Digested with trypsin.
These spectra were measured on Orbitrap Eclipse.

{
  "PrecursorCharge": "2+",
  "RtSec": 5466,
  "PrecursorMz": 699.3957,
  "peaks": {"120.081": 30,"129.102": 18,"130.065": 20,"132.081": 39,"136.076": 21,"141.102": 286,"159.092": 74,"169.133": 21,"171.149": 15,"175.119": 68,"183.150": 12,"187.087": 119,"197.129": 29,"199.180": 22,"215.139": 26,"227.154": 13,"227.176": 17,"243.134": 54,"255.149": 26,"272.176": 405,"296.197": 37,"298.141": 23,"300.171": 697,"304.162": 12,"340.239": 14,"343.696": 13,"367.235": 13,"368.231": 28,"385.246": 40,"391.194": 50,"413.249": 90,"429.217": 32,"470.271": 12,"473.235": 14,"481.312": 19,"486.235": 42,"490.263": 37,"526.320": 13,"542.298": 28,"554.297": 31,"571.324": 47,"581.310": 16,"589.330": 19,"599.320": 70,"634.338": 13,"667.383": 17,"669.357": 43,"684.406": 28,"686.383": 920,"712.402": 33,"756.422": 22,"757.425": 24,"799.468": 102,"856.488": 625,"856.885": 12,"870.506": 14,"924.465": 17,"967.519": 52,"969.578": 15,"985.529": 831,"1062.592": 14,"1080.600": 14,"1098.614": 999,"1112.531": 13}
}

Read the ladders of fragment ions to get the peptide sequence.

The precursor's neutral mass is 1396.777 Da, given m/z 699.3957 and charge 2+.

Stepping through the y ions from the C-terminus, beginning from water plus a proton (19.018):
y1 175.119: +156.101 = R
y2 304.162: +129.043 = E
y3 391.194: +87.032 = S
y4 490.263: +99.069 = V
y5 589.330: +99.067 = V
y6 686.383: +97.053 = P
y7 799.468: +113.085 = L/I
y8 856.488: +57.020 = G
y9 985.529: +129.041 = E
y10 1098.614: +113.085 = L/I
From the last y ion up to MH+: 299.17 = maybe L/I + W; order not shown

Stepping through the b ions from the N-terminus, beginning from a proton (1.007):
b2 300.171: +299.164 = maybe L/I + W; order not shown
b4 542.298: +242.127 = maybe E + L/I, or K + N; order not shown
b5 599.320: +57.022 = G
b6 712.402: +113.082 = L/I

Putting the steps together: {299.164}LEGLPVVSER. This is not a full sequence. Read L as L or I.

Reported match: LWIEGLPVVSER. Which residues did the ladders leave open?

299.164 = LW (calculated 299.163)
Whole peptide: calculated 1396.771 Da, measured 1396.777.

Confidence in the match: 99%
Peaks accounted for:
- 159.092: W immonium
- 169.133: int(PV-CO)
- 175.119: y1
- 197.129: int(PV)
- 215.139: int(IE-CO)
- 243.134: int(IE)
- 272.176: a2
- 296.197: int(PVV)
- 300.171: b2
- 304.162: y2
- 343.696: y6²⁺
- 367.235: int(GLPV)
- 391.194: y3
- 473.235: y4-NH3
- 486.235: int(WIEG)
- 490.263: y4
- 542.298: b4
- 571.324: y5-H2O
- 581.310: b5-H2O
- 589.330: y5
- 599.320: b5
- 634.338: y11-NH3²⁺
- 669.357: y6-NH3
- 684.406: a6
- 686.383: y6
- 712.402: b6
- 799.468: y7
- 856.488: y8
- 967.519: y9-H2O
- 985.529: y9
- 1080.600: y10-H2O
- 1098.614: y10